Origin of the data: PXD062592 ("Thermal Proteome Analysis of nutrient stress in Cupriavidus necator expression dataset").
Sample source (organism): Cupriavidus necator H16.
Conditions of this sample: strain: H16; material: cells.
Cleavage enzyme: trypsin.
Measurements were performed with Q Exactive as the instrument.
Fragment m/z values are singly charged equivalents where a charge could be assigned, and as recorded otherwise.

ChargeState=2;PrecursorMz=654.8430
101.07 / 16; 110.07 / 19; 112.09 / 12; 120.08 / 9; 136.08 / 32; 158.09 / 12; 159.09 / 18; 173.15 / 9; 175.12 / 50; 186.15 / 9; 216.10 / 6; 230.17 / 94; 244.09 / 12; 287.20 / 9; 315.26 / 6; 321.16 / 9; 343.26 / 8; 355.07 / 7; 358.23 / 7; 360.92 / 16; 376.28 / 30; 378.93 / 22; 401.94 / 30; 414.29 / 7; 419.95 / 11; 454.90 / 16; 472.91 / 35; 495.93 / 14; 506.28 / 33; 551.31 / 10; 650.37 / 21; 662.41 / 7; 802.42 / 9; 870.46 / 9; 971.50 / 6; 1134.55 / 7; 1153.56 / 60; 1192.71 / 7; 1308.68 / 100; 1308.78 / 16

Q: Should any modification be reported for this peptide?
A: Yes, record a TMT 6/10/11-plex tag on the N-terminus.

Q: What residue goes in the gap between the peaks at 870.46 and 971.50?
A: Observed 101.04, residue mass 101.05, matched to threonine (T).

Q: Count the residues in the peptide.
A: A total of 9 residues.

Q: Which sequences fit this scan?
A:
  [TMT6plex]-GYTVYGTYR	0.99

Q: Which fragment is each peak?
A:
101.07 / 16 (n/a); 110.07 / 19 (n/a); 112.09 / 12 (imm(R-NH3)); 120.08 / 9 (n/a); 136.08 / 32 (imm(Y)); 158.09 / 12 (y1-NH3); 159.09 / 18 (n/a); 173.15 / 9 (n/a); 175.12 / 50 (y1); 186.15 / 9 (n/a); 216.10 / 6 (n/a); 230.17 / 94 (intact tag); 244.09 / 12 (n/a); 287.20 / 9 (n/a); 315.26 / 6 (n/a); 321.16 / 9 (y2-NH3); 343.26 / 8 (n/a); 355.07 / 7 (n/a); 358.23 / 7 (n/a); 360.92 / 16 (n/a); 376.28 / 30 (n/a); 378.93 / 22 (n/a); 401.94 / 30 (n/a); 414.29 / 7 (n/a); 419.95 / 11 (n/a); 454.90 / 16 (n/a); 472.91 / 35 (n/a); 495.93 / 14 (n/a); 506.28 / 33 (n/a); 551.31 / 10 (b3); 650.37 / 21 (b4); 662.41 / 7 (n/a); 802.42 / 9 (n/a); 870.46 / 9 (b6); 971.50 / 6 (b7); 1134.55 / 7 (n/a); 1153.56 / 60 (n/a); 1192.71 / 7 (n/a); 1308.68 / 100 (parent); 1308.78 / 16 (n/a)

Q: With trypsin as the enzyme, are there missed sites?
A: Zero.

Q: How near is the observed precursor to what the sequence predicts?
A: The deviation from the calculated m/z of 654.8429 is +0.1 ppm.